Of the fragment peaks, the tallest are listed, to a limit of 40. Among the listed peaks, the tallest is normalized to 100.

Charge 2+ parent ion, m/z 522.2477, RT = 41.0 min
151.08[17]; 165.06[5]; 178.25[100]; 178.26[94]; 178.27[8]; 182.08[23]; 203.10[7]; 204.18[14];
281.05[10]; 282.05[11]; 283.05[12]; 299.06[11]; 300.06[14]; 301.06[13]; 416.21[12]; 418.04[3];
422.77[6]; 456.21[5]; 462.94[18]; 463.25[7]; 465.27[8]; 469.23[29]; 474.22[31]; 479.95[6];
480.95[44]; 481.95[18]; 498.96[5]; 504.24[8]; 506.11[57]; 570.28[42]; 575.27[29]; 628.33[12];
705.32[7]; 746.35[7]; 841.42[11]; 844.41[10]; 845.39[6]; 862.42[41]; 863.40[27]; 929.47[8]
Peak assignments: y1 = 182.08; y4 = 469.23; y5 = 570.28; b5 = 474.22; b6 = 575.27; b9 = 862.42; b5-18 = 456.21; b9-18 = 844.41
Ranked matches:
  SASEVTSTVY [0.90]
Modifications: none; Elemental formula: C44H70N10O19; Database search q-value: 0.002; Protein match: Zinc transporter ZIP6 (SLC39A6, Q13433); Protein's organism: Homo sapiens; Precursor neutral mass: 1042.481 Da

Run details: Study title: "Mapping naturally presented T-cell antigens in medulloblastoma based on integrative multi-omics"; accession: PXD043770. Taxon: Homo sapiens. A protease was not used on the sample before the peptides were measured. How were the spectra acquired? On Orbitrap Fusion Lumos, using CID.